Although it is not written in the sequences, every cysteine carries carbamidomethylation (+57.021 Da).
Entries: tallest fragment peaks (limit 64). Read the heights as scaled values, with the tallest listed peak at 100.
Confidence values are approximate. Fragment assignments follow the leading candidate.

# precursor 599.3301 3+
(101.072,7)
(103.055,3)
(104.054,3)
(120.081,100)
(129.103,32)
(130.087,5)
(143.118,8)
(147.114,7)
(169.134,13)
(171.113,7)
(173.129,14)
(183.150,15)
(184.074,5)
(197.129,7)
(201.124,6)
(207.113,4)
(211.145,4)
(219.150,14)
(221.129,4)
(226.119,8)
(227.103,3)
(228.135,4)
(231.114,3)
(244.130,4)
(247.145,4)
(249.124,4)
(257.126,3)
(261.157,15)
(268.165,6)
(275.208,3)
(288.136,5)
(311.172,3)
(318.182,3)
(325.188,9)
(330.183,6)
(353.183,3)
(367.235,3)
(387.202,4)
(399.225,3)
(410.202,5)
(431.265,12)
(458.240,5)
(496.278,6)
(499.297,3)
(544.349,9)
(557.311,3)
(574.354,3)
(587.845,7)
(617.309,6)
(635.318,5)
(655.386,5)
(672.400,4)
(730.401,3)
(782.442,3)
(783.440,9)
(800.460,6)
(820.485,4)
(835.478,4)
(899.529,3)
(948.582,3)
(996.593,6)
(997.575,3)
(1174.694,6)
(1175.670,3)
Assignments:
147.11	y1
261.16	y2
431.27	y4
544.35	y5
672.40	y6
800.46	y7
899.53	y8
996.59	y9
171.11	b2
318.18	b3
129.10	y1-H2O
130.09	y1-NH3
244.13	y2-NH3
655.39	y6-NH3
783.44	y7-NH3
635.32	b6-H2O
143.12	a2
169.13	internal PV-CO
197.13	internal PV
221.13	internal FT-CO
228.14	internal VQ
231.11	internal FT-H2O
249.12	internal FT
257.13	internal QQ
325.19	internal PVQ
101.07	immonium Q
120.08	immonium F
Proposed sequence: LGFTFSFPVQQLGINK (99%)
Molecular formula: C86H130N20O22
Error: +0.9 ppm
Bonds covered: 10 of 15
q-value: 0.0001
Source protein: glucokinase (NCU00575, Q7SF75)
Position in protein: 391-406
Organism: Neurospora crassa
Neutral mass: 1794.968 Da

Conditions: Sample from Neurospora crassa. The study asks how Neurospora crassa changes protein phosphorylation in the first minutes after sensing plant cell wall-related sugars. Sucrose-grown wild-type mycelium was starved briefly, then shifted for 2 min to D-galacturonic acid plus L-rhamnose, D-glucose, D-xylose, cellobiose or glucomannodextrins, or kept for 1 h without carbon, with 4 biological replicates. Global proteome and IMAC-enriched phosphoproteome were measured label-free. Recorded for this sample: strain: FGSC 2489; genotype: wild type; medium: Vogel's salts, pre-grown on 2% sucrose; treatment: D-xylose; dose: 2 mM; time: 2 minute. Protease: trypsin. The mass spectrometer was Q Exactive.